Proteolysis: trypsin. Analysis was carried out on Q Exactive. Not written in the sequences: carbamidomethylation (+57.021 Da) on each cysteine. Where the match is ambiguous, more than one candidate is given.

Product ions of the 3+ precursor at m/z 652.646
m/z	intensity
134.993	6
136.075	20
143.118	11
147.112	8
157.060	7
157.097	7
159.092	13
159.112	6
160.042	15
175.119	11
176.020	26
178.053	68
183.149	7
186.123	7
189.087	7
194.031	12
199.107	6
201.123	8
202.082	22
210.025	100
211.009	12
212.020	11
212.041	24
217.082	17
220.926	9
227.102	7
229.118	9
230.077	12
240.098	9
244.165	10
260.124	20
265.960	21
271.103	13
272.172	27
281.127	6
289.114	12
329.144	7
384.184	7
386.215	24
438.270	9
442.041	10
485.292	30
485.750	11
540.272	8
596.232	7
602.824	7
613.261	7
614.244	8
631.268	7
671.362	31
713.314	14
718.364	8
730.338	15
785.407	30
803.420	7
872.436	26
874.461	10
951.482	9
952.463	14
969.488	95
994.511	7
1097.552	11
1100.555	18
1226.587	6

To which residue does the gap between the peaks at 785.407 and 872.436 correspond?
The step is 87.029; serine (S) has residue mass 87.032 and matches it.

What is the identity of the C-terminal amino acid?
Arginine, written R.

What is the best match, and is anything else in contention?
1) SNSLDNVEQPSNWVNPR (0.99)

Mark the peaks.
159.092 imm W, 175.119 y1, 201.123 int. SL, 202.082 b2, 229.118 int. LD, 230.077 int. DN, 271.103 b3-H2O, 272.172 y2, 289.114 b3, 329.144 int. DNV, 384.184 b4-H2O, 386.215 y3, 540.272 y9-H2O++, 613.261 b6-H2O, 614.244 b6-NH3, 631.268 b6, 671.362 y5, 713.314 b7-NH3, 730.338 b7, 785.407 y6, 872.436 y7, 951.482 y8-H2O, 952.463 y8-NH3, 969.488 y8, 1097.552 y9, 1226.587 y10

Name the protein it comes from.
Vitellogenin-2 (Yp2, P02844), residues 31 to 47 (not unique: other genes encoding it, 1).

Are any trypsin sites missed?
No missed cleavages.

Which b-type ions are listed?
b2, b3, b6 and b7.